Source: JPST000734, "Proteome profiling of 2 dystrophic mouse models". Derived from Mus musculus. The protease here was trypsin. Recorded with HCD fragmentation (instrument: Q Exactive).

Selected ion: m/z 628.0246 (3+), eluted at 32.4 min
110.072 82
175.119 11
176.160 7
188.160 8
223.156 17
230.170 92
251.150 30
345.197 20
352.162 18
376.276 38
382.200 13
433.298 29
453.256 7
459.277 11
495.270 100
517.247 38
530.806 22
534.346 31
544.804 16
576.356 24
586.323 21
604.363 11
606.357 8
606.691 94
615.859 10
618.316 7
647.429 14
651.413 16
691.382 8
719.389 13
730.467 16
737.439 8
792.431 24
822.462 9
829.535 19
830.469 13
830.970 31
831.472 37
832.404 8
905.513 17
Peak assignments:
376.276  y1
433.298  y2
534.346  y3
647.429  y4
345.197  b1
517.247  b3
495.270  b5++
544.804  b6++
618.316  b7++
730.467  y5-CH4SO
829.535  y6-CH4SO
606.691  parent-CH4SO+++
230.170  intact tag
Call: [TMT6plex]-DGDK[TMT6plex]DVM[Oxidation]ITGK[TMT6plex]
Match confidence: 99%
Modifications: a TMT 6/10/11-plex tag on the N-terminus, a TMT 6/10/11-plex tag on K4, oxidation on M7 and a TMT 6/10/11-plex tag on K11
Theoretical neutral mass: 1881.0486 Da
Precursor error: +1.8 ppm
Matched intensity: 52%
Bonds covered: 8 of 10
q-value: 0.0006
Neutral mass: 1881.052 Da